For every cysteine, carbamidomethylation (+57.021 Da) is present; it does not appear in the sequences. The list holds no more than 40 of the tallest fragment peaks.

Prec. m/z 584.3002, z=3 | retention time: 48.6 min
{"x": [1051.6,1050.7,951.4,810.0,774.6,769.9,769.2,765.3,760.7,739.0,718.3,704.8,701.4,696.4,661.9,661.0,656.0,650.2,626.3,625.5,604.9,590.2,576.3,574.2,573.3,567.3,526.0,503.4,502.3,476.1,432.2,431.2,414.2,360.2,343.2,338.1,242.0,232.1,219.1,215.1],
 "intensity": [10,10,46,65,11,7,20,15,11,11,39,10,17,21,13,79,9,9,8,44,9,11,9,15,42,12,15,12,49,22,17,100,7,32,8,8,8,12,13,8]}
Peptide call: TLQEALDHAAQAAAQGR
Match probability: 99%
Close rivals: none close
Calculated monoisotopic mass: 1749.8758 Da | Precursor error: +1.7 ppm | Observed mass: 1749.879 Da | Order not fixed by the main ion series: T1-L2, E4-A5, L6-A10, G16-R17
Peak assignments: {"y2": 232.1, "y3": 360.2, "y4": 431.2, "y5": 502.3, "y6": 573.3, "y7": 701.4, "y12++": 604.9, "y14++": 704.8, "y15++": 769.2, "b3": 343.2, "b10++": 526.0, "b11++": 590.2, "b12++": 625.5, "b13++": 661.0, "y4-NH3": 414.2, "y4 isotope": 432.2, "y5 isotope": 503.4, "y6 isotope": 574.2}

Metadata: The sample analysed here came from Cutibacterium granulosum DSM 20700. Digestion of the proteins employed trypsin. These are CID spectra acquired on Orbitrap Fusion Lumos. Fragment tolerance: 0.5 m/z.